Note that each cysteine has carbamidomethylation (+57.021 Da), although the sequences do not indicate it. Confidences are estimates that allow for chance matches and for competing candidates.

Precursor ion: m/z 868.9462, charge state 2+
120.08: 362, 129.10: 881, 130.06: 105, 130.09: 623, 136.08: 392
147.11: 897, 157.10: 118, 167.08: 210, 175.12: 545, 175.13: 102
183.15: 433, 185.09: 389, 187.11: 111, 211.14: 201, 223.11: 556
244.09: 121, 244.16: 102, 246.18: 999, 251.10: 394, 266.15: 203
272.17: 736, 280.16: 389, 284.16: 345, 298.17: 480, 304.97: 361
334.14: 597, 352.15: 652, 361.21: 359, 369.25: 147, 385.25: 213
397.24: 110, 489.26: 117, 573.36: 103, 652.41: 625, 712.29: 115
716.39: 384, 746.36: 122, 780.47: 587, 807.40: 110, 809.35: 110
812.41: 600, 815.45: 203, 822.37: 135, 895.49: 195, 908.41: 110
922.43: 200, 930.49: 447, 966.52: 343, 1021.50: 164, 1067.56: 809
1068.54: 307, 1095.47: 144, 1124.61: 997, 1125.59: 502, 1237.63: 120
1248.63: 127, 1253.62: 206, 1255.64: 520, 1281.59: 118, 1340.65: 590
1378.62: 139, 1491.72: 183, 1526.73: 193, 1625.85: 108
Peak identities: 147.11 -> y1, 246.18 -> y2, 361.21 -> y3, 489.26 -> y4, 716.39 -> y7, 815.45 -> y8, 930.49 -> y9, 1067.56 -> y10, 1253.62 -> y11, 1340.65 -> y12, 1526.73 -> y14, 812.41 -> y15^2, 211.14 -> b2, 298.17 -> b3, 397.24 -> b4, 807.40 -> b7, 922.43 -> b8, 1021.50 -> b9, 1248.63 -> b12, 1491.72 -> b14, 746.36 -> b14^2, 129.10 -> y1-H2O, 130.09 -> y1-NH3, 280.16 -> b3-H2O, 183.15 -> a2, 369.25 -> a4, 157.10 -> VG internal, 167.08 -> PS-H2O internal, 185.09 -> PS internal, 187.11 -> SV internal, 244.09 -> QD internal, 266.15 -> PSV-H2O internal, 284.16 -> PSV internal
Peptide call: IPSVSWHDVGGLQDVK, very strong
Modifications: none
Monoisotopic mass: 1735.8893 Da
Mass error: -6.6 ppm
Cleavages seen: 13 of 15
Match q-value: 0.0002
From protein: Peroxisomal ATPase PEX6 (Pex6, Q99LC9)
Location: 700-715
Taxon: Mus musculus
Observed mass: 1735.878 Da
Order taken from the database: G10-L12
Probably co-isolated: SYTMMGTADQPGLIPR (2+, m/z 869.41): 175.12 -> y1, 251.10 -> b2, 272.17 -> y2, 352.15 -> b3, 385.25 -> y3, 652.41 -> y6, 780.47 -> y7, 1255.64 -> y12

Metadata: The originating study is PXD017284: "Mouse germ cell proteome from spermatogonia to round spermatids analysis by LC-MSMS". The sample was taken from Mus musculus. Experimental condition: material: male germ cells; fraction: fraction 3. Peptides were generated by digestion with trypsin. Instrument: Q Exactive HF; fragmentation: HCD.